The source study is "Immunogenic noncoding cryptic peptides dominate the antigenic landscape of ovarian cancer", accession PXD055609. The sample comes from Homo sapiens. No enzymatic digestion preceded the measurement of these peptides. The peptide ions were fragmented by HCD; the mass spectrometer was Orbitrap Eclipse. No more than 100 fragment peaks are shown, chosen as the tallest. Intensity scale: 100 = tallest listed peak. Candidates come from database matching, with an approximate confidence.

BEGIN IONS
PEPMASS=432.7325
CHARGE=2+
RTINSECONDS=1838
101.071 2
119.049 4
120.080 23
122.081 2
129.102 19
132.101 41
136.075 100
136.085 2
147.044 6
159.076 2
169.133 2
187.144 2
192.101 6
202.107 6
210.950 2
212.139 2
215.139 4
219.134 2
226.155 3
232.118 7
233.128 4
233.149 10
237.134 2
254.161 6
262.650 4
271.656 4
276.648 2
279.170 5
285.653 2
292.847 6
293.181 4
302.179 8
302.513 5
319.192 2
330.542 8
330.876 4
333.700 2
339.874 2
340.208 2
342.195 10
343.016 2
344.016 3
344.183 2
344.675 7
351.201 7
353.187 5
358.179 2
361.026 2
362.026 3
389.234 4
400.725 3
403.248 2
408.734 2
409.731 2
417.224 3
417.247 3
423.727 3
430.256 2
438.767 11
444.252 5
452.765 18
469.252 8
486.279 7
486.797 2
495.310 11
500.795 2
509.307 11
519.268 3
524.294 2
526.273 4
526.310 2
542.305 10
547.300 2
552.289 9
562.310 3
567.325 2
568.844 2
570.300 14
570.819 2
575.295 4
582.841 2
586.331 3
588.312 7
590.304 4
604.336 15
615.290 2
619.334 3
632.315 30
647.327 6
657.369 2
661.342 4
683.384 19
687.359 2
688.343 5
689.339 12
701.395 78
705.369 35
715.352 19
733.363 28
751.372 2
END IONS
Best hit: YPRTGGTL, probability 0.99
PTMs: none; Bonds covered: 6 of 7; From protein: DENN domain-containing protein 1A (DENND1A, Q8TEH3); Taxon: Homo sapiens; Observed mass: 863.450 Da; Order taken from the database: T4-G5
Identified fragments: 132.101 y1; 136.075 Imm-Y; 159.076 internal TG; 215.139 y2-H2O; 233.128 a2; 233.149 y2; 254.161 internal PR; 342.195 y7-H2O²⁺; 351.201 y7²⁺; 358.179 b7-H2O²⁺; 417.224 b3; 423.727 p-H2O²⁺; 469.252 internal PRTGG; 547.300 a5; 570.300 internal PRTGGT; 575.295 b5; 586.331 y6-H2O; 604.336 y6; 615.290 b6-NH3; 632.315 b6; 683.384 y7-H2O; 701.395 y7; 705.369 a7; 715.352 b7-H2O; 733.363 b7